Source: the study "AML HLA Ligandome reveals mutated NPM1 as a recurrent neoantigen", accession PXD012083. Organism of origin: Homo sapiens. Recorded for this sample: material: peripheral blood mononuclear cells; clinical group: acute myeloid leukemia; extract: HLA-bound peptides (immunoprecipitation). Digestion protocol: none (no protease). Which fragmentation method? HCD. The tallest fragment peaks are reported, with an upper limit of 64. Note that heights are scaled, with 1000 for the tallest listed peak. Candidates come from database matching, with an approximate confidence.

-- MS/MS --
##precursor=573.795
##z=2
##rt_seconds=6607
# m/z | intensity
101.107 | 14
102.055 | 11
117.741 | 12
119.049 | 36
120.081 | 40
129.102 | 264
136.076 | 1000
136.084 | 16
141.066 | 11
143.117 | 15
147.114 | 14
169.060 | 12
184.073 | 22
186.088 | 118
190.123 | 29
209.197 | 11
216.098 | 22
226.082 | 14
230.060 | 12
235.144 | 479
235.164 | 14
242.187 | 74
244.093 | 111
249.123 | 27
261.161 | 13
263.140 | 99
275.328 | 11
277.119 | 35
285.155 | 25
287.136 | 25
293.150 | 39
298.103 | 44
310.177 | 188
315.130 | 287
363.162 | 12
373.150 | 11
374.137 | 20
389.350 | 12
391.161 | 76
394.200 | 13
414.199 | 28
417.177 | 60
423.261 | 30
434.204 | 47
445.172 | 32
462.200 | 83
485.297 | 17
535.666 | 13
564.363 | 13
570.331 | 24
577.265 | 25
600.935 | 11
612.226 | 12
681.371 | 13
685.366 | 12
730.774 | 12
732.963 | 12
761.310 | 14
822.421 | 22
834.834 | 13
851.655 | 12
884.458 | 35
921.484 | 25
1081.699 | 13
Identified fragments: y2 at 310.177, y3 at 423.261, y4 at 570.331, y7 at 884.458, b2 at 263.140, b5 at 577.265, y2-NH3 at 293.150, a2 at 235.144, int AN at 186.088, int NE-CO at 216.098, int NE-H2O at 226.082, int LK at 242.187, int NE at 244.093, int EF-CO at 249.123, int FL at 261.161, int EF at 277.119, int VAN at 285.155, int ANE at 315.130, int NEF-H2O at 373.150, int NEF at 391.161, int VANE at 414.199, int ANEF at 462.200, immonium K at 101.107, immonium E at 102.055, immonium F at 120.081, immonium Y at 136.076
Assignment: YVANEFLKY
Probability correct: 95%
Modified residues: none
Molecular formula: C56H79N11O15
Explained intensity: 75%
Cleavages seen: 4 of 8
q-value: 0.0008
Protein: Fibroleukin (FGL2, Q14314)
Organism: Homo sapiens
Measured neutral mass: 1145.575 Da